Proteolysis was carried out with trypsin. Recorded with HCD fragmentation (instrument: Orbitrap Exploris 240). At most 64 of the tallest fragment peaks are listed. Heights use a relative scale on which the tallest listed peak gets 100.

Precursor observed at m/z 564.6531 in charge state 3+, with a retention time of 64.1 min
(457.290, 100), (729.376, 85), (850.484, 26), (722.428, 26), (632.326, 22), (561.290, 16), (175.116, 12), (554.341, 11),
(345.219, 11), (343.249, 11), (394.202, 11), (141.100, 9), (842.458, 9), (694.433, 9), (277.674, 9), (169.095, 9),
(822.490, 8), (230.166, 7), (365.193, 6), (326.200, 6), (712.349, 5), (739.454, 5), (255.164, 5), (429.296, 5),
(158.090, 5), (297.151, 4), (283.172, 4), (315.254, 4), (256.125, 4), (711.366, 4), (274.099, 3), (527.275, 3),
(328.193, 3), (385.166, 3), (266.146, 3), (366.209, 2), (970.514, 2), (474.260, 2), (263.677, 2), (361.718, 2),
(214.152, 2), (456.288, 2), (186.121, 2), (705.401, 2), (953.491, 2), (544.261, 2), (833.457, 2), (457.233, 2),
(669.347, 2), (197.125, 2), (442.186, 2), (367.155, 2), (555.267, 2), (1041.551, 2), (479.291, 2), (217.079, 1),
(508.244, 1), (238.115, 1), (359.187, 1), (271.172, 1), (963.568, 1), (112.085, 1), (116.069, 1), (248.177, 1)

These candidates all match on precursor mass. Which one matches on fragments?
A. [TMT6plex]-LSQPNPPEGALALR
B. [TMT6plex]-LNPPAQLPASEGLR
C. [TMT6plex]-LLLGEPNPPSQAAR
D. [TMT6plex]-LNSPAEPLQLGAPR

Answer: B
b and y ions matched to peaks: 2 for A, 16 for B, 2 for C and 3 for D.

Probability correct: 0.99
Peak annotations: imm. R-NH3 = 112.085, int. PA-CO = 141.100, y1-NH3+ = 158.090, int. PA = 169.095, y1+ = 175.116, int. SE = 217.079, tag ion = 230.166, int. PAS-H2O = 238.115, int. PAS = 256.125, int. PPA = 266.146, y2-NH3+ = 271.172, int. SEG = 274.099, int. PAQ = 297.151, a1+ = 315.254, y3-NH3+ = 328.193, b1+ = 343.249, y3+ = 345.219, y7++ = 365.193, int. PASE = 385.166, int. PPAQ = 394.202, a2+ = 429.296, int. PASEG = 442.186, y4-NH3+ = 457.233, b2+ = 457.290, y4+ = 474.260, y5-NH3+ = 544.261, b3+ = 554.341, int. PASEGL = 555.267, y5+ = 561.290, y6+ = 632.326, a5+ = 694.433, b5-NH3+ = 705.401, y7-H2O+ = 711.366, y7-NH3+ = 712.349, b5+ = 722.428, y7+ = 729.376, a6+ = 822.490, b6-NH3+ = 833.457, y8+ = 842.458, b6+ = 850.484, y9-NH3+ = 953.491, b7+ = 963.568, y9+ = 970.514, y10+ = 1041.551